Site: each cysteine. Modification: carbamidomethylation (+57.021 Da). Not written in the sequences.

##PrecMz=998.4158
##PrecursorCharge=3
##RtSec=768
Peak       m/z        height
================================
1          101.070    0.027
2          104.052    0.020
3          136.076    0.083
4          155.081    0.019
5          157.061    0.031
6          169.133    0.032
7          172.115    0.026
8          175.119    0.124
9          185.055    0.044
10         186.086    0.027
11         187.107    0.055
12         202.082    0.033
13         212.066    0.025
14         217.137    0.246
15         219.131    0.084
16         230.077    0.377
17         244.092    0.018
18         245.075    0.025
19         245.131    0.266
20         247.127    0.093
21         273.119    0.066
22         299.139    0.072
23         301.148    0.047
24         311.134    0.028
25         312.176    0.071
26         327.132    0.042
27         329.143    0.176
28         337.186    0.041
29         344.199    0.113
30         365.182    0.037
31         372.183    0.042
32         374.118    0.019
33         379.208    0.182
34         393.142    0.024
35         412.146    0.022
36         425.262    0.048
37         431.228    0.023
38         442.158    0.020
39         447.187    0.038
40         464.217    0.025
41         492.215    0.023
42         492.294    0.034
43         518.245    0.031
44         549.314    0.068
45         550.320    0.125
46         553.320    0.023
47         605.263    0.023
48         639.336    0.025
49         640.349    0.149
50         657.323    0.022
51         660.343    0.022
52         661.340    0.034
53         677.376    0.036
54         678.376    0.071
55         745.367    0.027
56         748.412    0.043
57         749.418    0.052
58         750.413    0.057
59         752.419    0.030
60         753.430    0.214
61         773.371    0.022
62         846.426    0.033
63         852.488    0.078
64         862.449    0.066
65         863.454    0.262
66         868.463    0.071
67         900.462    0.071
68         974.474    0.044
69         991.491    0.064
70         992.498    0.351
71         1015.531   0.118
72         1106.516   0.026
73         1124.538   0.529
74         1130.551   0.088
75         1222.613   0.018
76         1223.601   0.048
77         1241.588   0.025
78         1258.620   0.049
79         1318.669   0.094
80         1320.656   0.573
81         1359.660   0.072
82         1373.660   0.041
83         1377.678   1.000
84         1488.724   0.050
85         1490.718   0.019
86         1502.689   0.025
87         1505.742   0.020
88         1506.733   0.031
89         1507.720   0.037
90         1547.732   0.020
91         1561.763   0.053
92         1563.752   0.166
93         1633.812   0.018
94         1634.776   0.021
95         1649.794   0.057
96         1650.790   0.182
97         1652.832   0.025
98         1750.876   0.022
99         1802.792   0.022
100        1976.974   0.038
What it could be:
* DNVYYYDEEGGGEEDQDFDLSQLHR	very high
Backbone bonds with an ion: 16 of 24; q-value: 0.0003; Neutral mass: 2992.226 Da; Order not shown by the fragments: D1-N2, Y5-E9, G10-E13
Peak assignments:
101.070 Imm-Q
136.076 Imm-Y
175.119 y1
202.082 a2
212.066 b2-18
230.077 b2
244.092 EGG internal
301.148 a3
311.134 b3-18
312.176 y2
329.143 b3
374.118 DEE internal
379.208 QLH internal
425.262 y3
442.158 YYD internal
464.217 a4
492.215 b4
553.320 y4
640.349 y5
753.430 y6
868.463 y7
1015.531 y8
1130.551 y9
1241.588 y10-17
1258.620 y10
1373.660 y11
1502.689 y12
1802.792 y16

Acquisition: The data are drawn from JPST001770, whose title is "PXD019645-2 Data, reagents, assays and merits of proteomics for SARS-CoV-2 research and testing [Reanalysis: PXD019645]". The peptides come from proteins digested with trypsin. Spectra were acquired on Orbitrap Fusion Lumos.